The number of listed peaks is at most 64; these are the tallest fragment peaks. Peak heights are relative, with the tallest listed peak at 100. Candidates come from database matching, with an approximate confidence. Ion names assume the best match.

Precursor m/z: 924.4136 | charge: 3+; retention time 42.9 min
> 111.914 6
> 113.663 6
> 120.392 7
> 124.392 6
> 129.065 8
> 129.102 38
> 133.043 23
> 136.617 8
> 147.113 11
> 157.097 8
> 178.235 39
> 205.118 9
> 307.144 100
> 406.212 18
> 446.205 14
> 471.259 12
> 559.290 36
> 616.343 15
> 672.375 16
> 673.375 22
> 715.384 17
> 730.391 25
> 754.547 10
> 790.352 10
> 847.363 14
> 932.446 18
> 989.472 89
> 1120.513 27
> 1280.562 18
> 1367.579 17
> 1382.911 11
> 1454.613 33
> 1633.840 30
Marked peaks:
y2	307.14
y10	989.47
y1-H2O	129.10
y14	1454.61
y11	1120.51
y7	730.39
immonium C(cam)	133.04
y6	673.38
y9	932.45
y12	1280.56
y3	406.21
y13	1367.58
b6	715.38
y5	616.34
b4	471.26
y1	147.11
internal-AG	129.07
internal-GV	157.10
Interpretation: IK(carb)DAMIC(cam)AGASGVSSC(cam)MGDSGGPLVC(cam)K
Confidence in the match: about even
Other candidates: (carb)-IKDAMIC(cam)AGASGVSSC(cam)MGDSGGPLVC(cam)K [less likely]
Neutral mass: 2770.219 Da

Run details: Recorded for this sample: material: chymotrypsinogen protein. Enzyme used for proteolysis: trypsin. Peptide fragmentation: HCD.